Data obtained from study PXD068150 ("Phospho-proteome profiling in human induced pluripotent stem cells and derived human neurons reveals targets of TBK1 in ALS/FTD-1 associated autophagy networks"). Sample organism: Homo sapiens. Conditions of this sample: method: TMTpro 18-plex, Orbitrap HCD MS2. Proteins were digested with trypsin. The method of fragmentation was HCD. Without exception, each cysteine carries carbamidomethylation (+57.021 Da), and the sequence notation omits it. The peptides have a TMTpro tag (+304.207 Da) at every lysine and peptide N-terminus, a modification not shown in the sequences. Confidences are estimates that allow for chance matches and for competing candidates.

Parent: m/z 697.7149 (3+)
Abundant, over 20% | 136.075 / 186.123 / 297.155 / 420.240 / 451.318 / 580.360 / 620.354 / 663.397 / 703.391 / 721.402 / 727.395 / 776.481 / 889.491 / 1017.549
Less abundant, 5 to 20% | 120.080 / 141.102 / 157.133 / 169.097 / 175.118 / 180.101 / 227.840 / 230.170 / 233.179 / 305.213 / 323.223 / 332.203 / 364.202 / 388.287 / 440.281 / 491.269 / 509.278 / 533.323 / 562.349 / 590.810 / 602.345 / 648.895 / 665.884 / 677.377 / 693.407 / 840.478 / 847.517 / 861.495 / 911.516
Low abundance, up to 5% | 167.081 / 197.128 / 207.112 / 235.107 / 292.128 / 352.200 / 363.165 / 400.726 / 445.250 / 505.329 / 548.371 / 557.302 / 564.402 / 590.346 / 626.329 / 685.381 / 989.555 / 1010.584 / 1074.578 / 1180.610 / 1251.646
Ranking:
* DLSTPAQYALM(+15.99)EK - 99%
Modifications: oxidation on M11
Molecular formula: C80[13C]14H153N17[15N]4O29S
Theoretical neutral mass: 2090.1215 Da
Error: +0.7 ppm
Matched intensity: 77%
Bonds covered: 11 of 12
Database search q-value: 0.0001
Precursor neutral mass: 2090.123 Da
Ions assigned: y1 451.318; y2 580.360; y3 727.395; y3++ 364.202; y4 840.478; y5 911.516; y6 1074.578; b1 420.240; b2 533.323; b3 620.354; b4 721.402; b6 889.491; b7 1017.549; b8 1180.610; b9 1251.646; y2-H2O 562.349; y3-CH4SO 663.397; y3-CH4SO++ 332.203; y4-CH4SO 776.481; y5-CH4SO 847.517; y6-CH4SO 1010.584; b3-H2O 602.345; b4-H2O 703.391; a2 505.329; a4 693.407; a6 861.495; a7 989.555; int PA-CO 141.102; int PA 169.097; int YA-CO 207.112; int YA 235.107; int QY 292.128; int PAQ 297.155; int AQY 363.165; Imm-Y 136.075; whole tag 305.213